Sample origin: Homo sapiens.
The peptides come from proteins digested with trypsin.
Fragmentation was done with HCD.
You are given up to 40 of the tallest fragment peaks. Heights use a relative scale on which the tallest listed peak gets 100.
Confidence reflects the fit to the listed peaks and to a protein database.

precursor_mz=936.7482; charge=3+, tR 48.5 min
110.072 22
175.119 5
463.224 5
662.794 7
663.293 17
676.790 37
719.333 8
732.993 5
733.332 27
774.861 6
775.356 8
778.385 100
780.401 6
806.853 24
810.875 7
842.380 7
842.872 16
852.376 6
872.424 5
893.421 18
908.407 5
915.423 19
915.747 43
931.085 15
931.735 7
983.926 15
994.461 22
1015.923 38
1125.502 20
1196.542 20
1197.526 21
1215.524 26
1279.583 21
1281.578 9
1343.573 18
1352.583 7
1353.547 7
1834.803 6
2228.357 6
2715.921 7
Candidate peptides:
* RHEWQDEFSHIM[Oxidation]AMTDPAFGSSGR [0.90]
PTMs: oxidation on M12
Error: +1.7 ppm
Backbone bonds with an ion: 11 of 23
Peak assignments:
110.07,H immonium
175.12,y1
463.22,y5
663.29,y13-H2O 2+
676.79,b10 2+
719.33,b5-H2O
733.33,b11 2+
778.39,y8
806.85,b12 2+
842.38,b13 2+
852.38,b6
893.42,y9
931.09,p-NH3 3+
994.46,y10
1015.92,b16 2+
1125.50,y11
1196.54,y12
1197.53,b9-H2O
1215.52,b9
1279.58,y13-CH4SO
1343.57,y13
1352.58,b10